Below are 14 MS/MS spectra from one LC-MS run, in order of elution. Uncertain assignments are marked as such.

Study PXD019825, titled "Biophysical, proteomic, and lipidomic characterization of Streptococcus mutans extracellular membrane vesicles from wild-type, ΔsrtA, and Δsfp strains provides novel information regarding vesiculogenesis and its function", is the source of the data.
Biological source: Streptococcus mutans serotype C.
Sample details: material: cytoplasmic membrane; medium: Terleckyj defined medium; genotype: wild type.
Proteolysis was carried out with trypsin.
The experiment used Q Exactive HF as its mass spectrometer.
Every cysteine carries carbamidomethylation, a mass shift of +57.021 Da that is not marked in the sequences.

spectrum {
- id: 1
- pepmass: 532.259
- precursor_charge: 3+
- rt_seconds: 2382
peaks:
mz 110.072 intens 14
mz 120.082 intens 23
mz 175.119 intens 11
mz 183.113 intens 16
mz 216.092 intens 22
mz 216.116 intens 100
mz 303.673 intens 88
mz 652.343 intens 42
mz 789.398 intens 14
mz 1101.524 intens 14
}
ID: IDFTSQNHGYAVSR
How sure: tentative
Explained peaks: 110.07 = imm(H) | 120.08 = imm(F) | 175.12 = y1+ | 652.34 = y6+ | 789.40 = y7+ | 1101.52 = y10-NH3+

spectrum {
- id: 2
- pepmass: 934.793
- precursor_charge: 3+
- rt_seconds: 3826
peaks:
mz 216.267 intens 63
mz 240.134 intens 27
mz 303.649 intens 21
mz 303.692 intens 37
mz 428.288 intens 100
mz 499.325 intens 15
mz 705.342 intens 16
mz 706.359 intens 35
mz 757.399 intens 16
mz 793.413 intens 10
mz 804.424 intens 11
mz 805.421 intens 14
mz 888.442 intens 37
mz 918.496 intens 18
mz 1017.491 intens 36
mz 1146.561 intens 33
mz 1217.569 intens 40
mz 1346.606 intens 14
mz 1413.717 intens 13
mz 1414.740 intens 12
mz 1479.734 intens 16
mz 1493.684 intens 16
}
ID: EKKPAAHVFTAEFEAEEMEEAPAIK
How sure: good
Explained peaks: 240.13 = b2-H2O+ | 428.29 = y4+ | 499.33 = y5+ | 757.40 = y7+ | 793.41 = b14++ | 888.44 = y8+ | 1017.49 = y9+ | 1217.57 = y11+ | 1346.61 = y12+ | 1493.68 = y13+

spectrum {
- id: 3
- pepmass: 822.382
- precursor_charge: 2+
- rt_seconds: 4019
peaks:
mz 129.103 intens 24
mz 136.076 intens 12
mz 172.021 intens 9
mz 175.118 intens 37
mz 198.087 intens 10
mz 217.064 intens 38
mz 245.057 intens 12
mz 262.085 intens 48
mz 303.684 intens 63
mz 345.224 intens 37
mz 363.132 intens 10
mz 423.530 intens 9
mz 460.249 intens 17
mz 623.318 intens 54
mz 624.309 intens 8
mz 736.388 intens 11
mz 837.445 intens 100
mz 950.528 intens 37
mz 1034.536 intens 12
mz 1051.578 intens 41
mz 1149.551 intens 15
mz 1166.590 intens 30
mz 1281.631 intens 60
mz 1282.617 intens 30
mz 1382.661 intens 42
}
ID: M(ox)NTDDTITIYDVAR
How sure: firm
Explained peaks: 136.08 = imm(Y) | 175.12 = y1+ | 198.09 = b2-CH4SO+ | 245.06 = b2-NH3+ | 262.09 = b2+ | 345.22 = y3+ | 363.13 = b3+ | 460.25 = y4+ | 623.32 = y5+ | 736.39 = y6+ | 837.45 = y7+ | 950.53 = y8+ | 1034.54 = y9-NH3+ | 1051.58 = y9+ | 1166.59 = y10+ | 1281.63 = y11+ | 1382.66 = y12+

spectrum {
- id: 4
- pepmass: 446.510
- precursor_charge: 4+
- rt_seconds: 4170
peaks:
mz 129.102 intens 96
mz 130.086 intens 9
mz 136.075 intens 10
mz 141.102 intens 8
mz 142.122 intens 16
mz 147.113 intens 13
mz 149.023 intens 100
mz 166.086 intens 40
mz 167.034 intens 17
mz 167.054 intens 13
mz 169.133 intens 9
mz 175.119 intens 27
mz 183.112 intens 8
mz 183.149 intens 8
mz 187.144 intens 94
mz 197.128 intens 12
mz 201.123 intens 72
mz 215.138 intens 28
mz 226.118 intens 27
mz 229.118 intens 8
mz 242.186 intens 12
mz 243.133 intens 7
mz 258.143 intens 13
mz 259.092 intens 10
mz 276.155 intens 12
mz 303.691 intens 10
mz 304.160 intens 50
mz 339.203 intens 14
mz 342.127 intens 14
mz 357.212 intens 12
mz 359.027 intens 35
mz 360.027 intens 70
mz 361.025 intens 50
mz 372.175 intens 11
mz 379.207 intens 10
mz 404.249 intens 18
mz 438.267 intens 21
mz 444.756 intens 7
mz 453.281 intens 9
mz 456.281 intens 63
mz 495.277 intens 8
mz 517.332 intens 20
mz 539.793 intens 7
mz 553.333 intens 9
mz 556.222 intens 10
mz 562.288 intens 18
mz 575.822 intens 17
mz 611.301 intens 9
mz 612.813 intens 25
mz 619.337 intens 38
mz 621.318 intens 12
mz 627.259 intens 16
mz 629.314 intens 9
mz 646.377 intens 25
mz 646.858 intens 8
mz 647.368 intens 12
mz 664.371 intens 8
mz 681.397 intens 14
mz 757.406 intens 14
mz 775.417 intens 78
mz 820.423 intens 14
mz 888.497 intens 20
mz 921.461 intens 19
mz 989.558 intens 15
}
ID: DLKVPQLTIEELKEK
How sure: firm
Explained peaks: 129.10 = y1-H2O+ | 130.09 = y1-NH3+ | 147.11 = y1+ | 201.12 = a2+ | 229.12 = b2+ | 258.14 = y2-H2O+ | 276.16 = y2+ | 339.20 = b3-H2O+ | 357.21 = b3+ | 372.18 = int. IEE | 379.21 = y6-H2O++ | 404.25 = y3+ | 438.27 = b4-H2O+ | 444.76 = y7++ | 453.28 = int. KVPQ | 456.28 = b4+ | 495.28 = y8++ | 517.33 = y4+ | 553.33 = b5+ | 646.38 = y5+ | 664.37 = y11++ | 681.40 = b6+ | 757.41 = y6-H2O+ | 775.42 = y6+ | 888.50 = y7+ | 989.56 = y8+

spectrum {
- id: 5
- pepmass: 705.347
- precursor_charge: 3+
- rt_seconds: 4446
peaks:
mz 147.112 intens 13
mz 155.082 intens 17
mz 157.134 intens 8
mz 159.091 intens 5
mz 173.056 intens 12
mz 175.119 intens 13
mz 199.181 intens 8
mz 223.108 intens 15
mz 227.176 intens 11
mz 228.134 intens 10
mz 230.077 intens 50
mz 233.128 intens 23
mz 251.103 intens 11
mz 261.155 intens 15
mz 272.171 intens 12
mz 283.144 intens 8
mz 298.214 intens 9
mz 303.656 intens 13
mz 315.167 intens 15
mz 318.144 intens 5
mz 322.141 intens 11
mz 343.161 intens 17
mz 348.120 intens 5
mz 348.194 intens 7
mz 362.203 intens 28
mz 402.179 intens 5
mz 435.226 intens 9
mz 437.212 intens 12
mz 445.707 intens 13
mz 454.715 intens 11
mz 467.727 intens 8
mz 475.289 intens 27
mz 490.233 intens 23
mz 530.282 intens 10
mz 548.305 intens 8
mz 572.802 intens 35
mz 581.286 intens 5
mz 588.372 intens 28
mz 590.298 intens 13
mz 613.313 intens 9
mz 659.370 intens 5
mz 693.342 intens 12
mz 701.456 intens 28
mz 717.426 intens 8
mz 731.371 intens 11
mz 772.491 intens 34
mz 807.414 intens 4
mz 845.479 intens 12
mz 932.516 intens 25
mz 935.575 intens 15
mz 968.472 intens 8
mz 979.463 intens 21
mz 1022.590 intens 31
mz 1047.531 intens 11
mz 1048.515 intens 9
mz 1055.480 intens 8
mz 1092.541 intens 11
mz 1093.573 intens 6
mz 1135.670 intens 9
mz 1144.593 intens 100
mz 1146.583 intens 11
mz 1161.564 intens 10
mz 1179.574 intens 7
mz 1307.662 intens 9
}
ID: DGGLYFGPYPDSGAATEIKR
How sure: firm
Explained peaks: 173.06 = b2+ | 175.12 = y1+ | 228.13 = int. GGL | 230.08 = b3+ | 315.17 = a4+ | 318.14 = int. GPY | 343.16 = b4+ | 572.80 = y11++ | 717.43 = y6+ | 731.37 = y14++ | 845.48 = y8+ | 932.52 = y9+ | 1144.59 = y11+ | 1307.66 = y12+
Probable second peptide in the scan: KYTHYNTALSYALLLTNK (3+, m/z 705.38): 147.11 = y1+ | 261.16 = y2+ | 362.20 = y3+ | 475.29 = y4+ | 588.37 = y5+ | 701.46 = y6+ | 772.49 = y7+ | 979.46 = b8+ | 1022.59 = y9+ | 1092.54 = b9+ | 1135.67 = y10+ | 1179.57 = b10+

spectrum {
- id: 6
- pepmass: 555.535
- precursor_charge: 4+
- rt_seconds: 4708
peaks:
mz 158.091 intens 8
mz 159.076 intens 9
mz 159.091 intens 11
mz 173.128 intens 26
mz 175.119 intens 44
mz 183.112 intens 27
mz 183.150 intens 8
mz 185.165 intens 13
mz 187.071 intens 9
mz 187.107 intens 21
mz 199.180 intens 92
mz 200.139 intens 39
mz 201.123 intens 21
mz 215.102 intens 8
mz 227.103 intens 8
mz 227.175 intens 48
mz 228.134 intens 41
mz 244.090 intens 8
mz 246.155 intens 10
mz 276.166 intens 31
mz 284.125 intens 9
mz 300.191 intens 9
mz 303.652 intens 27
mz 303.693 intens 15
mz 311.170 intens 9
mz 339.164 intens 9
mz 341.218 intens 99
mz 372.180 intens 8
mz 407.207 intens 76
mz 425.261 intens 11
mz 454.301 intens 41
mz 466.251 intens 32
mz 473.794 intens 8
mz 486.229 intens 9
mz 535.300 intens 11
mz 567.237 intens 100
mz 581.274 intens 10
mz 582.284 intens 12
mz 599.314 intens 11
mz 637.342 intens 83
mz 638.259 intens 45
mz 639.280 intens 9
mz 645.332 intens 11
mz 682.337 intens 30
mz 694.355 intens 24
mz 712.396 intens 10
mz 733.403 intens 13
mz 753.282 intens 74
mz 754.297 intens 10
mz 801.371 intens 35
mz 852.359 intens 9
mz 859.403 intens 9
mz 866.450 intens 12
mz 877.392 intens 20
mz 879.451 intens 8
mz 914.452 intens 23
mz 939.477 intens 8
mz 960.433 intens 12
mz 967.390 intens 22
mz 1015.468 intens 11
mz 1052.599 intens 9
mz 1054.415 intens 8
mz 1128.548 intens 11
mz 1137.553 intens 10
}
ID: IINLLGGKENISDVDACMTR
How sure: firm
Explained peaks: 158.09 = y1-NH3+ | 175.12 = y1+ | 199.18 = a2+ | 227.18 = b2+ | 228.13 = int. LGG | 276.17 = y2+ | 284.13 = y4++ | 341.22 = b3+ | 407.21 = y3+ | 454.30 = b4+ | 567.24 = y4+ | 852.36 = y7+ | 967.39 = y8+ | 1052.60 = b10+ | 1054.42 = y9+

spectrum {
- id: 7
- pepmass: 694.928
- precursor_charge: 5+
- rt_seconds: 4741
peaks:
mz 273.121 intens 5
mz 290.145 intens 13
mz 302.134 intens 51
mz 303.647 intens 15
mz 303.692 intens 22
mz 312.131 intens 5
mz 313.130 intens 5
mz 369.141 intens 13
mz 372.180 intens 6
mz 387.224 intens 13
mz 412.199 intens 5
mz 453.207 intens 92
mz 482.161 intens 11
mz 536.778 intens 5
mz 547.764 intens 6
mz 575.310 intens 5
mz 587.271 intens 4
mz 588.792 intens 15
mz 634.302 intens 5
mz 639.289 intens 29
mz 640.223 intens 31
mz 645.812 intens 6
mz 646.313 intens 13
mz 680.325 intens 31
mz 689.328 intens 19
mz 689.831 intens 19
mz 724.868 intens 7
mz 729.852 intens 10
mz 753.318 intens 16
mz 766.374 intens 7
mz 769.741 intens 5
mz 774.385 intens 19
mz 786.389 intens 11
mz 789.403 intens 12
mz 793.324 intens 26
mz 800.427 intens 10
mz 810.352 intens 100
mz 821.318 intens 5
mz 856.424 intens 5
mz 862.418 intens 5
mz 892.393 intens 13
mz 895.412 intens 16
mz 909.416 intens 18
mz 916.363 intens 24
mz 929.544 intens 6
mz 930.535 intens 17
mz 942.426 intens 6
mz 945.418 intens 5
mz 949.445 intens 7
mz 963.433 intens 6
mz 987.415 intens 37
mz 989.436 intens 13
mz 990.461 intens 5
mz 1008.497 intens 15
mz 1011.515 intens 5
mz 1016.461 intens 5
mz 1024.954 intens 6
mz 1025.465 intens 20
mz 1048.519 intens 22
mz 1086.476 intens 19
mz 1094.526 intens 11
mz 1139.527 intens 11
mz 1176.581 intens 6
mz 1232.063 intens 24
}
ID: SVDIPHHYVQNSVAYIGTHDNDVVNGWYDR
How sure: good
Explained peaks: 273.12 = y2-NH3+ | 290.15 = y2+ | 302.13 = b3+ | 372.18 = int. PHH | 453.21 = y3+ | 482.16 = int. HDND | 588.79 = b10++ | 639.29 = y4+ | 645.81 = b11++ | 680.33 = b12-H2O++ | 689.33 = b12++ | 689.83 = b12++ iso1 | 729.85 = b13-H2O++ | 774.39 = b14++ | 786.39 = b7+ | 793.32 = y6-NH3+ | 810.35 = y6+ | 892.39 = y7-NH3+ | 909.42 = y7+ | 949.45 = b8+ | 989.44 = y17-NH3++ | 990.46 = y8-H2O+ | 1008.50 = y8+ | 1048.52 = b9+ | 1139.53 = y20-NH3++ | 1176.58 = b10+ | 1232.06 = b22++

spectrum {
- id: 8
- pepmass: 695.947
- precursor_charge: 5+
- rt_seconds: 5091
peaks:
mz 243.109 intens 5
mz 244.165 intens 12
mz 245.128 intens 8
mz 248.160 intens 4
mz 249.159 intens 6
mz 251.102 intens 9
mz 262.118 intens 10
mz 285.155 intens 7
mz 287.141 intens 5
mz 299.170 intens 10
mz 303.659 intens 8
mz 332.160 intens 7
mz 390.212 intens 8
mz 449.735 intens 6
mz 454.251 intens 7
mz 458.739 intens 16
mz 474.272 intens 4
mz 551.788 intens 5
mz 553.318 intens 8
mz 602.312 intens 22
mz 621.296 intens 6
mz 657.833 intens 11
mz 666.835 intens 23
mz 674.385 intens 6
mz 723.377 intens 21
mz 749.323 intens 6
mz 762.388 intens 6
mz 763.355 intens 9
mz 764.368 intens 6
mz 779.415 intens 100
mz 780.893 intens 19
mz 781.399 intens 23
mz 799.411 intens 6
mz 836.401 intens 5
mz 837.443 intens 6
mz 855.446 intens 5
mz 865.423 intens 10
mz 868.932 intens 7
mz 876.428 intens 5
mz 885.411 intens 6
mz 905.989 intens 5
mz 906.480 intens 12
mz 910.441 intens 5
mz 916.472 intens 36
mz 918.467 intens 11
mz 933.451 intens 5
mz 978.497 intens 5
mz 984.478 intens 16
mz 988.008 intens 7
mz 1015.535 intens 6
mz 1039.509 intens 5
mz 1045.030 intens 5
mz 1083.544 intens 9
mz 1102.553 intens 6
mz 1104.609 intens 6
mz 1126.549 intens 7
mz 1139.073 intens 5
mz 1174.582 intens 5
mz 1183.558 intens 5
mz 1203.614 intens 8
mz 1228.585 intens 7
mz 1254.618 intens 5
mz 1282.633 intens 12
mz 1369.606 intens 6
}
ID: AQVSYLSYDRVPFFNQDLETSVHPEVAHAR
How sure: good
Explained peaks: 243.11 = int. NQ | 245.13 = int. PF | 251.10 = int. SY | 262.12 = int. FN | 299.17 = b3+ | 390.21 = y7++ | 449.74 = y8-H2O++ | 454.25 = y4+ | 458.74 = y8++ | 551.79 = y10++ | 553.32 = y5+ | 602.31 = y11++ | 657.83 = y12-H2O++ | 666.84 = y12++ | 723.38 = y13++ | 749.32 = int. PFFNQD | 762.39 = y7-NH3+ | 779.42 = y7+ | 780.89 = y14++ | 781.40 = y14++ iso1 | 836.40 = y15-NH3++ | 916.47 = y8+ | 1015.54 = y9+ | 1183.56 = b10+ | 1203.61 = y11+ | 1282.63 = b11+

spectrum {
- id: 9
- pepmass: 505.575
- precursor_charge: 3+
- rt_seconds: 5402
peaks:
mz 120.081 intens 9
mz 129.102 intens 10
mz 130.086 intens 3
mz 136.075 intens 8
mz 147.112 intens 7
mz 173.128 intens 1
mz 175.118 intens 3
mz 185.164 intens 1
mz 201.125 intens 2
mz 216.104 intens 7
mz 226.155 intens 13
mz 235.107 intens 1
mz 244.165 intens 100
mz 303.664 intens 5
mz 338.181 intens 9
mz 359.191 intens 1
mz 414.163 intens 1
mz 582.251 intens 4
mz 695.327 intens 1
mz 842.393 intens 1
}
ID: DTNTLQFIEDYR
How sure: good
Explained peaks: 120.08 = imm(F) | 136.08 = imm(Y) | 175.12 = y1+ | 338.18 = y2+ | 414.16 = b4-H2O+ | 582.25 = y4+ | 695.33 = y5+ | 842.39 = y6+

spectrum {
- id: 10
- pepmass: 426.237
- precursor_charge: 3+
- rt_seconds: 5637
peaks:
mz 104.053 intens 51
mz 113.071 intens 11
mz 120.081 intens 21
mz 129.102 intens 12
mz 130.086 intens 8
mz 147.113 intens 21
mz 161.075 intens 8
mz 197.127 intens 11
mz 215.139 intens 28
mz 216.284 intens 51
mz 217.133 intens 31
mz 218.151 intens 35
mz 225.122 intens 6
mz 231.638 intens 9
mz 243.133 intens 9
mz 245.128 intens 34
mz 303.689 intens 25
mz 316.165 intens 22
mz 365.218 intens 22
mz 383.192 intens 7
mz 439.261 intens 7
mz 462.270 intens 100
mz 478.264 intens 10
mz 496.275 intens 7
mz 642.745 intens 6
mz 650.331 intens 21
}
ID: ELLTGLGMPFAK
How sure: firm
Explained peaks: 104.05 = imm(M) | 120.08 = imm(F) | 129.10 = y1-H2O+ | 130.09 = y1-NH3+ | 147.11 = y1+ | 215.14 = a2+ | 217.13 = int. PF-CO | 218.15 = y2+ | 225.12 = b2-H2O+ | 231.64 = y4++ | 243.13 = b2+ | 245.13 = int. PF | 316.17 = int. PFA | 365.22 = y3+ | 462.27 = y4+ | 496.28 = b5-H2O+ | 650.33 = y6+

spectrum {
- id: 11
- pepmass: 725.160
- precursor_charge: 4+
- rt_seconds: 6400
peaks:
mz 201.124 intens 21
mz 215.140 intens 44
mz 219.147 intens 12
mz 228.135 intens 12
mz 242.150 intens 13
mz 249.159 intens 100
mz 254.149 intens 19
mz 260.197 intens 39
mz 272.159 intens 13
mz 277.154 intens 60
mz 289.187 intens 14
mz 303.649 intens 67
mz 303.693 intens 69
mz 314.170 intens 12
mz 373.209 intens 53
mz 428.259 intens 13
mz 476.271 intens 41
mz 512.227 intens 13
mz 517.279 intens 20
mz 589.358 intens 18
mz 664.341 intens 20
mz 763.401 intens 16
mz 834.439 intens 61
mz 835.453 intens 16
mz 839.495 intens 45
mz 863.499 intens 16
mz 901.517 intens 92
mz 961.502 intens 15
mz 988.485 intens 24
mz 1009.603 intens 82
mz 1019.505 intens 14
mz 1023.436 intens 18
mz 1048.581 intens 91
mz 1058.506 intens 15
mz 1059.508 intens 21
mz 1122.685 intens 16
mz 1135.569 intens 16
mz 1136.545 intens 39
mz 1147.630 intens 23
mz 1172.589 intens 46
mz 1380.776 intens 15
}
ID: ITGIKPYGAFVQLENGSIGLIHISEIK
How sure: firm
Explained peaks: 201.12 = int. SI | 215.14 = b2+ | 228.14 = int. VQ | 242.15 = int. QL | 254.15 = b3-H2O+ | 260.20 = y2+ | 272.16 = b3+ | 476.27 = y4+ | 589.36 = y5+ | 763.40 = y21+++ | 839.50 = y7+ | 901.52 = b9+ | 1009.60 = y9+ | 1048.58 = b10+ | 1122.69 = y10+ | 1147.63 = b11+ | 1380.78 = y13+

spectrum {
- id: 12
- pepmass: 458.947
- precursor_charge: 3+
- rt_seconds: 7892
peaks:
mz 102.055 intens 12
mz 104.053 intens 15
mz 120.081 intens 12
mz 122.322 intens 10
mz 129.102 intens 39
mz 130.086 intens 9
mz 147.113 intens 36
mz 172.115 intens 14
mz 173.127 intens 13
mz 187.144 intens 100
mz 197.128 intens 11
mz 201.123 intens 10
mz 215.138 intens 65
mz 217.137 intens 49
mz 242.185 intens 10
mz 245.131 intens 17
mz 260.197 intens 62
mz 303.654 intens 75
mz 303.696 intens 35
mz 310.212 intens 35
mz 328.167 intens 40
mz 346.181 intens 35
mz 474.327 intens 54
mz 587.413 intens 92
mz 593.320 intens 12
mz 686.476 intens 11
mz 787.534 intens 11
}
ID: MITIETVLTILK
How sure: firm
Explained peaks: 102.06 = imm(E) | 104.05 = imm(M) | 129.10 = y1-H2O+ | 130.09 = y1-NH3+ | 147.11 = y1+ | 173.13 = int. TV-CO | 187.14 = y3++ | 197.13 = int. IT-H2O | 201.12 = int. TV | 215.14 = int. IT | 217.14 = a2+ | 242.19 = y2-H2O+ | 245.13 = b2+ | 260.20 = y2+ | 328.17 = b3-H2O+ | 346.18 = b3+ | 474.33 = y4+ | 587.41 = y5+ | 686.48 = y6+ | 787.53 = y7+

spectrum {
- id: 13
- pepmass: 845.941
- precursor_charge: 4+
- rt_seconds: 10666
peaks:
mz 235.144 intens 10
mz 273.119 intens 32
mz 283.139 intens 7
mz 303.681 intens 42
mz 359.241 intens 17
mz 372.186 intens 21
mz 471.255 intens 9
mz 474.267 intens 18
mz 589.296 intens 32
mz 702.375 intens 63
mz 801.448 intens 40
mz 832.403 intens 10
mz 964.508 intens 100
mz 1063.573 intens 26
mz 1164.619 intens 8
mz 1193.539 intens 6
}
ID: SGQVVDFDPDKIYQAILGAAQTVYVLDDALR
How sure: good
Explained peaks: 273.12 = b3+ | 359.24 = y3+ | 372.19 = b4+ | 471.26 = b5+ | 474.27 = y4+ | 589.30 = y5+ | 702.38 = y6+ | 801.45 = y7+ | 832.40 = b15++ | 964.51 = y8+ | 1063.57 = y9+ | 1164.62 = y10+

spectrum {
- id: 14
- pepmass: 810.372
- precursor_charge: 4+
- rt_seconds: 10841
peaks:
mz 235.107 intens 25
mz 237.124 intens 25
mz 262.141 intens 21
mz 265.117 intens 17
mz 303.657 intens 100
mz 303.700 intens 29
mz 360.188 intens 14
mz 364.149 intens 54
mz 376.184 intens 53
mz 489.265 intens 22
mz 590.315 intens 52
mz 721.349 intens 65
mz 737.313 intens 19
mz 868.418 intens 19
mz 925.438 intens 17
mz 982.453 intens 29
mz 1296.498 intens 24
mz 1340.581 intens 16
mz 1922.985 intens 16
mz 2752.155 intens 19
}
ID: SFEMLENDAQMILTYLENNGGFMTLNDK
How sure: good
Explained peaks: 235.11 = b2+ | 237.12 = int. TY-CO | 262.14 = y2+ | 265.12 = int. TY | 364.15 = b3+ | 376.18 = y3+ | 489.27 = y4+ | 590.32 = y5+ | 721.35 = y6+ | 737.31 = b6+ | 868.42 = y7+ | 925.44 = y8+ | 982.45 = y9+ | 1296.50 = b11+